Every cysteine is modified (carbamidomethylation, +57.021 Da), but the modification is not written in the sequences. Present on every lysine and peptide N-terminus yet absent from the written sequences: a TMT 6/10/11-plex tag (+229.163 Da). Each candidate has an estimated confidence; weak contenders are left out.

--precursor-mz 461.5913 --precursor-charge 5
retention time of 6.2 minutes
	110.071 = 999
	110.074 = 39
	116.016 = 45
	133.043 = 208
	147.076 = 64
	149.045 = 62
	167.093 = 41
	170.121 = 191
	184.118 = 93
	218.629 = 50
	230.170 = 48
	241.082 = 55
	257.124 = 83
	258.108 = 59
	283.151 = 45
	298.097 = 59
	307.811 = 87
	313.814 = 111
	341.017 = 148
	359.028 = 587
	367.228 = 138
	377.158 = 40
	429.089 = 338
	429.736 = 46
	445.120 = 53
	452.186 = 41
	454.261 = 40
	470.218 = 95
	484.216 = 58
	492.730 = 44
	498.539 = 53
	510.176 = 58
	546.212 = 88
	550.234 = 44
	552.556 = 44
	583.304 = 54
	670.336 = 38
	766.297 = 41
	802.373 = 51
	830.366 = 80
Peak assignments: 147.08 -> y1 +Q, 367.23 -> b1 +H, 184.12 -> b1^2, 454.26 -> b2 +S, 583.30 -> b3 +E, 670.34 -> b4 +S, 830.37 -> b5 +C, 484.22 -> b6^2 +H, 546.21 -> b11^3, 257.12 -> y2-H2O, 258.11 -> y2-NH3, 452.19 -> y4-NH3, 218.63 -> b2-H2O^2, 283.15 -> b3-H2O^2, 802.37 -> a5, 298.10 -> internal CH, 510.18 -> internal PCHD, 110.07 -> imm H, 133.04 -> imm C(cam), 230.17 -> cleaved tag
Top hit: HSESCHCPCHDQAGHQQ, secure
Modified residues: only the fixed ones; Calculated monoisotopic mass: 2302.9218 Da; Mass error: -0.7 ppm; Cleavages seen: 8 of 16; From protein: Filaggrin family member 2 (Flg2, A0AAA9WWH7); Species: Mus musculus; Measured neutral mass: 2302.920 Da; Peptide ends: one end was not made by the enzyme; Residues the ladder does not order: C7-D11, Q12-Q16

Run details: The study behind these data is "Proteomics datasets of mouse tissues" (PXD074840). Sample origin: Mus musculus. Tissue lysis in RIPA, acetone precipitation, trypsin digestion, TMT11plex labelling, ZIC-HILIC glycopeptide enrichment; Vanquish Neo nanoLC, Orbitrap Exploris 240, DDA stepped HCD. Recorded for this sample: strain: C57BL/6N; sex: male and female mixed in TMT set. Protease for the digest: trypsin. Fragmentation by HCD; spectra measured on Orbitrap Exploris 240.